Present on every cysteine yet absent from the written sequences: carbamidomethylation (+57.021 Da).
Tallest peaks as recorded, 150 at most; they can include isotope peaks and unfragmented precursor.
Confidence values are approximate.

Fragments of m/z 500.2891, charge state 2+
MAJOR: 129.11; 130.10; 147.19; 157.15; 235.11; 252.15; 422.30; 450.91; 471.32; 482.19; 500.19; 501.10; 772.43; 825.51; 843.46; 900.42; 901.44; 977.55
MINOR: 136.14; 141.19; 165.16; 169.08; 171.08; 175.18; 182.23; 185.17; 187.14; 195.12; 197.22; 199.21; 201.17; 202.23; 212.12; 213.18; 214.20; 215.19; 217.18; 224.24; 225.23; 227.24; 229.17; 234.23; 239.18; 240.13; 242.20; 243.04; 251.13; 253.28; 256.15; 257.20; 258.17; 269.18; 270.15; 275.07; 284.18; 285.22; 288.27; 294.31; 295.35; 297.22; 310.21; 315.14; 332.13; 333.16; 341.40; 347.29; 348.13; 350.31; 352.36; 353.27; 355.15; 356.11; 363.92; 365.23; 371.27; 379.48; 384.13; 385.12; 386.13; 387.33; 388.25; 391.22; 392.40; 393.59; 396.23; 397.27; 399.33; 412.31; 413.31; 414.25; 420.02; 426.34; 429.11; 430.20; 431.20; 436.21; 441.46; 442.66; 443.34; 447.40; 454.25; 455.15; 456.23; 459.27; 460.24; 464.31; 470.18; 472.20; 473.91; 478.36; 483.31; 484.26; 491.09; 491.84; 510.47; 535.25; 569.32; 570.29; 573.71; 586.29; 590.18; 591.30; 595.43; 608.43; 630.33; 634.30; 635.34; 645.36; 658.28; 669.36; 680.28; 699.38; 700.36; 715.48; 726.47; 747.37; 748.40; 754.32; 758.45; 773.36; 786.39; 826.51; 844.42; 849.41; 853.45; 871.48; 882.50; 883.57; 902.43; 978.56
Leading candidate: VGGSIRPWK, 99%
Modifications: none | Molecular formula: C46H74N14O11 | Calculated monoisotopic mass: 998.5661 Da | Mass error: -2.5 ppm | Share of listed intensity explained: 32% | Backbone bonds with an ion: 7 of 8 | Organism: Homo sapiens | Measured neutral mass: 998.564 Da | Order taken from the database: G3-S4
What each peak is:
| m/z | ion |
|---|---|
| 147.19 | y1 |
| 333.16 | y2 |
| 430.20 | y3 |
| 586.29 | y4 |
| 699.38 | y5 |
| 843.46 | y7 |
| 422.30 | y7^2 |
| 900.42 | y8 |
| 450.91 | y8^2 |
| 157.15 | b2 |
| 570.29 | b6 |
| 853.45 | b8 |
| 396.23 | b5-H2O |
| 129.11 | a2 |
| 825.51 | y7-H2O or a8 |
| 431.20 | y3 isotope |
| 700.36 | y5 isotope |
| 844.42 | y7 isotope |
| 901.44 | y8 isotope |

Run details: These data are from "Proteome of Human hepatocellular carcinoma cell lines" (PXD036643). Species sampled: Homo sapiens. The sample: run type: fraction series; strain: HCCLM3; material: cultured cells; health: hepatocellular carcinoma; medium: DMEM with 10% fetal bovine serum; extract: whole-cell lysate tryptic peptides, high-pH reversed-phase fractionated; fraction: 6. Proteins were digested with trypsin. These are HCD spectra acquired on Q Exactive HF. Fragment tolerance: 0.5 m/z.